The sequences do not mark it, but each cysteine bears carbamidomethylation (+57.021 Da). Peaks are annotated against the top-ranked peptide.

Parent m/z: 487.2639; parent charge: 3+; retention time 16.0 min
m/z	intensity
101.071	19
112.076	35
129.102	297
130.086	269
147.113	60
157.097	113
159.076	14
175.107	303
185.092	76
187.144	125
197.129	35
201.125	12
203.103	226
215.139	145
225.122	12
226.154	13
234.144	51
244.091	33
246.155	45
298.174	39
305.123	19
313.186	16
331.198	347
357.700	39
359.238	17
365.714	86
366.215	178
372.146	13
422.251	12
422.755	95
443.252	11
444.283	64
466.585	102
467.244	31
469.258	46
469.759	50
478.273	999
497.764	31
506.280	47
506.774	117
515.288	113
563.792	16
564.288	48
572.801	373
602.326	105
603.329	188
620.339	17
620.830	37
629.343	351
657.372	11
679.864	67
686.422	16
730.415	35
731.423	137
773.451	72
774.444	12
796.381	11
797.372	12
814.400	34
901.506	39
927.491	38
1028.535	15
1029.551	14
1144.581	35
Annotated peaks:
* 101.071 = imm Q
* 129.102 = y1-H2O
* 130.086 = y1-NH3
* 147.113 = y1
* 157.097 = y3-H2O(2+)
* 175.107 = a2
* 185.092 = b2-H2O
* 187.144 = int(TI-CO)
* 197.129 = int(TI-H2O)
* 203.103 = b2
* 215.139 = int(TI)
* 234.144 = y2
* 244.091 = int(DQ)
* 298.174 = b3-H2O
* 313.186 = y3-H2O
* 331.198 = y3
* 444.283 = y4
* 506.280 = y9-H2O(2+)
* 506.774 = y9-NH3(2+)
* 515.288 = y9(2+)
* 563.792 = y10-H2O(2+)
* 564.288 = y10-NH3(2+)
* 572.801 = y10(2+)
* 620.339 = y11-H2O(2+)
* 620.830 = y11-NH3(2+)
* 629.343 = y11(2+)
* 679.864 = y12(2+)
* 686.422 = y6
* 773.451 = y7
* 901.506 = y8
Leading candidate: TTIDQQSNKLPSK
P(correct): 99%
PTMs: none | Molecular formula: C61H106N18O23 | Precursor error: +1.4 ppm | Protein match: Uncharacterized protein (PSYICH_LOCUS2365, A0A9P0CK82) | Protein positions: 167-179 | Protein's organism: Psylliodes chrysocephalus | Observed mass: 1458.770 Da | Order not fixed by the main ion series: N8-K9

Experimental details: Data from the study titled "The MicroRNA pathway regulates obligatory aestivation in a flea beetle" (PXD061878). The sample is from Psylliodes chrysocephalus. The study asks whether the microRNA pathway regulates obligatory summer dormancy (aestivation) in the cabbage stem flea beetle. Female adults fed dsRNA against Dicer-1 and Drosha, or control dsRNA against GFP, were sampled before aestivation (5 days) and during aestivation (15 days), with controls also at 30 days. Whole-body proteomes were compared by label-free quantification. Recorded for this sample: material: whole body, adult females (pool of 4). The proteins underwent trypsin digestion. Data were collected with HCD fragmentation on Q Exactive.